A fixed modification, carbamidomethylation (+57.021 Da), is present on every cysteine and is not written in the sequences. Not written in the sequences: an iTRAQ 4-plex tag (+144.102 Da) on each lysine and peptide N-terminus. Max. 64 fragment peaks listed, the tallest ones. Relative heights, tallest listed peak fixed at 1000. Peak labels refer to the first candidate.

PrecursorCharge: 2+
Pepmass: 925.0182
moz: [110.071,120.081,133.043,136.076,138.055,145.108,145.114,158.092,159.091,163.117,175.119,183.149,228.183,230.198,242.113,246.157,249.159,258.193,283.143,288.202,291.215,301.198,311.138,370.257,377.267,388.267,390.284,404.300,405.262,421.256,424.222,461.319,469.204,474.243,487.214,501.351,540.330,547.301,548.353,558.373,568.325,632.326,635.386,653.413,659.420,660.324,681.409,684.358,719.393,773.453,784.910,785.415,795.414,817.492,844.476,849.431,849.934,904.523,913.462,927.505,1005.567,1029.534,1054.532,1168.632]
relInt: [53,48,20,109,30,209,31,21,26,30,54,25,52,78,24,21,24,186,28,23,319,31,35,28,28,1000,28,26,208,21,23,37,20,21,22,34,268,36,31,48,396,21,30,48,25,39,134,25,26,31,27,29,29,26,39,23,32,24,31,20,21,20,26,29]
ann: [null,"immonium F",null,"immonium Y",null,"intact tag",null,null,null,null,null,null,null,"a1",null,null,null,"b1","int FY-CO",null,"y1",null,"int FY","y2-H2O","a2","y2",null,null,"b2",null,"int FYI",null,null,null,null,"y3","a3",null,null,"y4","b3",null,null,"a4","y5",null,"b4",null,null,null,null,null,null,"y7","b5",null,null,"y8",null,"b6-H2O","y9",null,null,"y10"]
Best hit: LFYIYTSGTTGLPK, probability 99%
Chemical formula: C83[13C]6H137N17[15N]2O23
Precursor mass error: -3.1 ppm
Matched intensity: 76%
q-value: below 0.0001
Neutral mass: 1848.022 Da
Order taken from the database: G8-T9

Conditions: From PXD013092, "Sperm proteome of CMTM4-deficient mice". The sample was obtained from Mus musculus. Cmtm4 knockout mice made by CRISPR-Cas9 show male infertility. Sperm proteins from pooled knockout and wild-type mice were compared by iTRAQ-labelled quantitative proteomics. Sample details: material: sperm; itraq mix: Cmtm4 knockout and wild type. The proteins were cleaved with trypsin. These spectra were measured on Q Exactive.